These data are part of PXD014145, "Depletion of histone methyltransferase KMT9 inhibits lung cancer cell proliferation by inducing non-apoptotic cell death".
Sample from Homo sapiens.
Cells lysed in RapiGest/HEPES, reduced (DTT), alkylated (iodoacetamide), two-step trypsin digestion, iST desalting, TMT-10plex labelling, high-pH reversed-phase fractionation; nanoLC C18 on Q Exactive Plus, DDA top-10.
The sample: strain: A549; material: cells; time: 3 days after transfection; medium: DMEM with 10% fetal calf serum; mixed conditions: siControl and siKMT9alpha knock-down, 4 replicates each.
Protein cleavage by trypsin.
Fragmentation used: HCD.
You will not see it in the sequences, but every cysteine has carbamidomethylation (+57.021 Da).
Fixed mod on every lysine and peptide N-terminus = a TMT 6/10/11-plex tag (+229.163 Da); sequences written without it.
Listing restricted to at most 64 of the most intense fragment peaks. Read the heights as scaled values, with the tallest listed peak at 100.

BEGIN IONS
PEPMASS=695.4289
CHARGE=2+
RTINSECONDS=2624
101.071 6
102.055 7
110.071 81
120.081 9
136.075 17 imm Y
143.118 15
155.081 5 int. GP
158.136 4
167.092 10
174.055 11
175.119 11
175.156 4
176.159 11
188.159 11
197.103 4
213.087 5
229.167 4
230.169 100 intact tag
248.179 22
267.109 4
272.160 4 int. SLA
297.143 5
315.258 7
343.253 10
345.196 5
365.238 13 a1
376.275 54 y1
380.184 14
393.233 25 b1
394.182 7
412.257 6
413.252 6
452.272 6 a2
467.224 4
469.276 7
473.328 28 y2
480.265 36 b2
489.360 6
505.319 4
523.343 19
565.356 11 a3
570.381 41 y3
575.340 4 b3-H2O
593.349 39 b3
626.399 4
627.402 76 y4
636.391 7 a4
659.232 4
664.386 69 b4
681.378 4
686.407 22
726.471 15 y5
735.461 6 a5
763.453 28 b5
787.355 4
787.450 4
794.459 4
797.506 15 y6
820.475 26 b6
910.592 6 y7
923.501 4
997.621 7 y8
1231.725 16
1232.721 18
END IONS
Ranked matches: {"YSLAVGPPK": "99%"}
Mods: only the fixed ones
Calculated monoisotopic mass: 1388.8433 Da
Intensity explained: 61%
Backbone bonds with an ion: 8 of 8
Taxon: Homo sapiens
Observed mass: 1388.843 Da
Residues the ladder does not order: none